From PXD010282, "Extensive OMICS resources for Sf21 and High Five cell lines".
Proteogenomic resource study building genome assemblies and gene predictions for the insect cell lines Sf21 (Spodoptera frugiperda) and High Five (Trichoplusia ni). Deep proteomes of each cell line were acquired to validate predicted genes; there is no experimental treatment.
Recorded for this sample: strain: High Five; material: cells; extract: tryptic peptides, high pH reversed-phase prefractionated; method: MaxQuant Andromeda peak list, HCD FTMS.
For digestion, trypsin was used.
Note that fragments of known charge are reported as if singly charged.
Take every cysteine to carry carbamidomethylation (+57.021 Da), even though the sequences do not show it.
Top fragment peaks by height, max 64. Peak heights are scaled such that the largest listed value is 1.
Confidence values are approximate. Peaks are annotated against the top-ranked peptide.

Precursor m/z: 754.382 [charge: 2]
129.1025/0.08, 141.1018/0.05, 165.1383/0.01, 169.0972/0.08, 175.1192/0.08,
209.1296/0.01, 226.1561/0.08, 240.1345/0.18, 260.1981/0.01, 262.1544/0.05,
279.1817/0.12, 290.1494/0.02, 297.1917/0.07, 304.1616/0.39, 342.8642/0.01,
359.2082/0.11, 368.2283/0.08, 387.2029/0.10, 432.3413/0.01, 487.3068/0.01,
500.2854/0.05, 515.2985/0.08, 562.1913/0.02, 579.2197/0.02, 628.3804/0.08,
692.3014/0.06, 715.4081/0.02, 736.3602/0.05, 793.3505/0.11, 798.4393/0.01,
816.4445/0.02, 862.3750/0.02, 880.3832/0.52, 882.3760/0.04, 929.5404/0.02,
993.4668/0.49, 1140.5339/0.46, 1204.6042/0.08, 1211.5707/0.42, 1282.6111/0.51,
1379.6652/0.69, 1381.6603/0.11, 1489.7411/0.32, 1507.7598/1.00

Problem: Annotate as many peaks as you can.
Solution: 175.1192 y1 +R, 304.1616 y2 +E, 579.2197 y4 +CD, 692.3014 y5 +I, 793.3505 y6 +T, 880.3832 y7 +S, 993.4668 y8 +I, 1140.5339 y9 +F, 1211.5707 y10 +A, 1282.6111 y11 +A, 1379.6652 y12 +P, 226.1561 b2 +KP, 297.1917 b3 +A, 368.2283 b4 +A, 515.2985 b5 +F, 628.3804 b6 +I, 715.4081 b7 +S, 929.5404 b9 +TI, 1204.6042 b11 +CD, 562.1913 y4-17, 862.3750 y7-18, 209.1296 b2-17, 279.1817 b3-18, 1507.7598 precursor, 141.1018 internal PA-28, 169.0972 internal PA, 240.1345 internal PAA, 290.1494 internal AAF, 387.2029 internal PAAF, 500.2854 internal PAAFI

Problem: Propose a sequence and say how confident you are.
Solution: KPAAFISTICDER
ID confidence: almost certain, 99%

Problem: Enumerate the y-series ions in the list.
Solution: y1, y2, y4, y5, y6, y7, y8, y9, y10, y11 and y12.

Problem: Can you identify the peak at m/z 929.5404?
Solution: The peak at m/z 929.5404 is the ion b9, which here means the first 9 residues (KPAAFISTI), charge 1+.

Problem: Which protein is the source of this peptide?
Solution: ATP-citrate synthase (LOC118278502, A0A9R0F5G6, Spodoptera frugiperda), residues 831 to 843 (other genes whose proteins hold it: 2).